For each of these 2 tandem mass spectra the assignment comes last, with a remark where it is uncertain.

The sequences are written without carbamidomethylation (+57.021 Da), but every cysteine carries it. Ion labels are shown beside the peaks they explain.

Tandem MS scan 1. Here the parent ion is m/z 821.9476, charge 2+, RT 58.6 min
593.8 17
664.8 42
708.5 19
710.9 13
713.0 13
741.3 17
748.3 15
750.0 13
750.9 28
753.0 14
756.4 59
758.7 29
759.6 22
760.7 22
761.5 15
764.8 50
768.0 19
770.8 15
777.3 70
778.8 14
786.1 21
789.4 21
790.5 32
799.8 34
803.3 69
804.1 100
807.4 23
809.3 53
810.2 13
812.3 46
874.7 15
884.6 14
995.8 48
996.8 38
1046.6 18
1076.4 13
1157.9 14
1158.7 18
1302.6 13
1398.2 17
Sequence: not identified

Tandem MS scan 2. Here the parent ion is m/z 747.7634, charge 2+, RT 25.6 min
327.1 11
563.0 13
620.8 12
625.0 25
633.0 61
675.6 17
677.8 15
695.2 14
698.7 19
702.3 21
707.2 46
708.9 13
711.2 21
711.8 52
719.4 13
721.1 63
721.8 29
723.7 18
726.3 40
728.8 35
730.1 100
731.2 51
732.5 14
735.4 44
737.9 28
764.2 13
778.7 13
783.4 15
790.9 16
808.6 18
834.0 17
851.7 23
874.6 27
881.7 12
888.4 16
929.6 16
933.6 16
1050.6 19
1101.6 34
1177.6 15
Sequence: no reliable match

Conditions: The material is from Trypanosoma brucei. Tandem affinity purification of TAP-ERBP1 (IgG sepharose, TEV cleavage, calmodulin column, EGTA elution) from bloodstream-form T. brucei; co-purifying proteins analysed by LC-MS on an LTQ Orbitrap; label-free quantification. The sample: material: bloodstream-form cells, affinity-purified protein complexes; extract: tandem affinity purification eluate. Digestion was done with trypsin. MS2 spectra: CID, acquired on LTQ Orbitrap. Fragment tolerance: 0.5 m/z.